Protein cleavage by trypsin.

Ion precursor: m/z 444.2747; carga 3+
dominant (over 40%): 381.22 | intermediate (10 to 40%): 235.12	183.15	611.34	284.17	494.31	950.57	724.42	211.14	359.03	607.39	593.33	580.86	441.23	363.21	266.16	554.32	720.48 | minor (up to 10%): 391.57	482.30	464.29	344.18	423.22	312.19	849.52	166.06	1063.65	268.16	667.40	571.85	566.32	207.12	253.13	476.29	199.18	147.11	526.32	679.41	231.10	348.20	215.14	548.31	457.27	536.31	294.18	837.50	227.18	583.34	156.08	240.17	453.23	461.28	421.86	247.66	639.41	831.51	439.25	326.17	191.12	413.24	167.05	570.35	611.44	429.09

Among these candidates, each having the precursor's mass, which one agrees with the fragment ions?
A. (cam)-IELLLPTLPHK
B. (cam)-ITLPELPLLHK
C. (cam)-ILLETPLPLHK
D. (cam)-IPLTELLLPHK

The answer is (cam)-IPLTELLLPHK, option D.

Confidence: fairly high
Identified fragments: y1 = 147.11, y2 = 284.17, y3 = 381.22, y3^2+ = 191.12, y4 = 494.31, y4^2+ = 247.66, y5 = 607.39, y6 = 720.48, y7 = 849.52, y8 = 950.57, y9 = 1063.65, y10^2+ = 580.86, b2 = 268.16, b4 = 482.30, b5 = 611.34, b6 = 724.42, b7 = 837.50, y2-H2O = 266.16, y3-H2O = 363.21, y4-H2O = 476.29, y7-H2O = 831.51, y10-H2O^2+ = 571.85, b4-H2O = 464.29, b5-H2O = 593.33, a2 = 240.17, a5 = 583.34, int PL-CO = 183.15, int LL-CO = 199.18, int PH-CO = 207.12, int PL = 211.14, int LT = 215.14, int LL = 227.18, int TE = 231.10, int PH = 235.12, int PLT-H2O = 294.18, int PLT = 312.19, int LTE-H2O = 326.17, int LTE = 344.18, int LPH = 348.20, int PLTE = 441.23, int LTEL = 457.27, int LLPH = 461.28, int PLTEL = 554.32, int PLTELL = 667.40